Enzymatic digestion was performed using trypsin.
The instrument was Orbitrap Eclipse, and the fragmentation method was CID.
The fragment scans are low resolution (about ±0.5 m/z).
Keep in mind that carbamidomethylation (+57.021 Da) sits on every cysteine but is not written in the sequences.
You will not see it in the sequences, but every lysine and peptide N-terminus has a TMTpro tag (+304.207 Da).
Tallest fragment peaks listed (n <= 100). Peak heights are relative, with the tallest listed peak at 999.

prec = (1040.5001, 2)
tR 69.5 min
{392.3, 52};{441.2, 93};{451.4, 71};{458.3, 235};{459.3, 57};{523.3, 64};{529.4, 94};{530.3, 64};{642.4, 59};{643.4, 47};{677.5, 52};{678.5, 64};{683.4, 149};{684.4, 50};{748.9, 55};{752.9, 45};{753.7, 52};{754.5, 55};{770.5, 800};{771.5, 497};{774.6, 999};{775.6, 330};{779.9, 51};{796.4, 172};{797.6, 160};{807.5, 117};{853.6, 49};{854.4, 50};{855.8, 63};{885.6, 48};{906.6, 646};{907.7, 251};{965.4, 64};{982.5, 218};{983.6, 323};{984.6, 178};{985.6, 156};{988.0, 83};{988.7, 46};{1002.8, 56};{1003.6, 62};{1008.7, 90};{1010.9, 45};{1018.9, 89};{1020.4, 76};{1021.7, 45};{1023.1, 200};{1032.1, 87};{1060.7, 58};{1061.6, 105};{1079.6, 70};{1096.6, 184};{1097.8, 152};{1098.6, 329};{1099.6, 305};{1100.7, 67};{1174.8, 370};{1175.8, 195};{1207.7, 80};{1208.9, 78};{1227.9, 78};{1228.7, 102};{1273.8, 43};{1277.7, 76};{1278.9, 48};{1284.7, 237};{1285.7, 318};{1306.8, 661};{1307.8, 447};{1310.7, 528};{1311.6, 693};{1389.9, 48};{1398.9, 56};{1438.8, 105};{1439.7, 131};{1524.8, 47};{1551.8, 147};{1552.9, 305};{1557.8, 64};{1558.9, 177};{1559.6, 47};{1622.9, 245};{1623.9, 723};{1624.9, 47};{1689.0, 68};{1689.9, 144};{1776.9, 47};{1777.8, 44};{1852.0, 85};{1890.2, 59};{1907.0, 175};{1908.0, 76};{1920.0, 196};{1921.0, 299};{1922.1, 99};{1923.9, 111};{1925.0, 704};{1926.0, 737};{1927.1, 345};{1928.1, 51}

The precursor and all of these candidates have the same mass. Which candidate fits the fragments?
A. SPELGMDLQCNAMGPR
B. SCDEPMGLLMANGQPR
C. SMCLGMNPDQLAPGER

Answer: C
b and y ions matched in the spectrum: 4 for A, 8 for B and 23 for C.

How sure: very strong
Annotated peaks:
  458.3 y4+
  529.4 y5+
  642.4 y6+
  770.5 y7+
  885.6 y8+
  982.5 y9+
  1096.6 y10+
  1284.7 y12+
  1557.8 y14+
  1689.0 y15+
  392.3 b1+
  523.3 b2+
  683.4 b3+
  796.4 b4+
  853.6 b5+
  1098.6 b7+
  1310.7 b9+
  1438.8 b10+
  1551.8 b11+
  1622.9 b12+
  1776.9 b14+
  1079.6 y10-NH3+
  459.3 y4+ M+1
  684.4 b3+ M+1
  771.5 y7+ M+1
  1097.8 y10+ M+1
  1777.8 b14+ M+1